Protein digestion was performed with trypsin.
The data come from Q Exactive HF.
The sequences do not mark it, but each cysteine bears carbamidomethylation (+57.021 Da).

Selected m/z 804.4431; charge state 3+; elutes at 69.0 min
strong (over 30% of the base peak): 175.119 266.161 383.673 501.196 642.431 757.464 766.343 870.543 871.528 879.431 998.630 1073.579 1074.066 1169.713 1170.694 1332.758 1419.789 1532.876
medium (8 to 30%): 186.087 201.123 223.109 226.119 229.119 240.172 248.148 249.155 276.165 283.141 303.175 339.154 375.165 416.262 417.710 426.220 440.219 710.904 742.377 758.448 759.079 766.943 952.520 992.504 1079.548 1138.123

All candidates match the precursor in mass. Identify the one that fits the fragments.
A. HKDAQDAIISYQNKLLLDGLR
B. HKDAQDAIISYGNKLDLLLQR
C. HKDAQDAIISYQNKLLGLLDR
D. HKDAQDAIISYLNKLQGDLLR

HKDAQDAIISYGNKLDLLLQR, listed as B. Matched b and y ions: 14 for A, 20 for B, 14 for C and 14 for D.

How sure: 0.99
Fragment ions: {"y12": 1419.789, "y5": 642.431, "y7": 870.543, "y10": 1169.713, "y1": 175.119, "b8": 879.431, "y6": 757.464, "b2": 266.161, "y13": 1532.876, "y19(2+)": 1073.579, "b7": 766.343, "b7(2+)": 383.673, "y11": 1332.758, "y8": 998.630, "b2-H2O": 248.148, "b9": 992.504, "b7-NH3(2+)": 375.165, "b10": 1079.548, "b8(2+)": 440.219, "y13(2+)": 766.943, "y3": 416.262, "b6-H2O(2+)": 339.154, "internal IS": 201.123, "internal LD": 229.119, "y2": 303.175}